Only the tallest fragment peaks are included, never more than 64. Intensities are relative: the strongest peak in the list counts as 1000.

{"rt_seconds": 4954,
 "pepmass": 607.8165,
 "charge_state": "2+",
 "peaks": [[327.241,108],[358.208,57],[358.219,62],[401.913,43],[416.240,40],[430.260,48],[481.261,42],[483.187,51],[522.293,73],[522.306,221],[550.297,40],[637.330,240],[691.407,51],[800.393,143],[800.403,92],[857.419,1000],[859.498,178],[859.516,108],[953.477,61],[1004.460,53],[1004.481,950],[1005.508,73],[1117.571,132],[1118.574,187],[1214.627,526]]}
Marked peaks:
522.306	y4
637.330	y5 +D
800.393	y6 +Y
857.419	y7 +G
1004.481	y8 +F
1117.571	y9 +L
358.208	b3 +PLF
953.477	b8
1214.627	parent
483.187	int FGYD
Shortlist:
  PLFGYDFLSR (confidence 99%)
Modifications: none; Error: +4.4 ppm; Matched intensity: 74%; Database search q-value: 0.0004

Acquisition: The enzyme used for digestion was trypsin. Mass spectrometer used: timsTOF HT.